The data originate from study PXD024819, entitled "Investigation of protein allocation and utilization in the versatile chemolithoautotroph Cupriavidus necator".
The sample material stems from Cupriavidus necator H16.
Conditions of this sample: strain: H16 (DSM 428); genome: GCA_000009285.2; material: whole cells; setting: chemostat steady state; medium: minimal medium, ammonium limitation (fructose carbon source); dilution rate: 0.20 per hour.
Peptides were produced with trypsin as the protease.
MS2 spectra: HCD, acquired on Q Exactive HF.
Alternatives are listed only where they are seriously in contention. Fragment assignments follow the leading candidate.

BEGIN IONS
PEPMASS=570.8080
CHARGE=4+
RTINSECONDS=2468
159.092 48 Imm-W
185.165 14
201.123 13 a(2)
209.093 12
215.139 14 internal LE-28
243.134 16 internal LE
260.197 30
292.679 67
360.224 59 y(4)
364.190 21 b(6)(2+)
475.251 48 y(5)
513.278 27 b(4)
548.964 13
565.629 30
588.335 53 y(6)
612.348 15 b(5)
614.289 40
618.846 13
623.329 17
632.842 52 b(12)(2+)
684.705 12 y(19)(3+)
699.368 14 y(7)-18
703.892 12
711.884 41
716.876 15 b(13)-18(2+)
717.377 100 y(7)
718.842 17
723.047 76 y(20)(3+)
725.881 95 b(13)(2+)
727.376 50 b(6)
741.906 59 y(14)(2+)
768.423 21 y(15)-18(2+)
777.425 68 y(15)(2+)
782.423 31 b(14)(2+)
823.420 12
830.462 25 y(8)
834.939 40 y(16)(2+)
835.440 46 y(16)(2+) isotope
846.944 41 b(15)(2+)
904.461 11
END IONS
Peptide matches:
1) IDRQVDAGGRPVWLEIDGGVK (99%)
Modified residues: none | Formula: C100H162N30O31 | Calculated mass: 2279.2022 Da | Backbone bonds with an ion: 12 of 20 | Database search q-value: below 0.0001 | Organism: Cupriavidus necator | Measured neutral mass: 2279.203 Da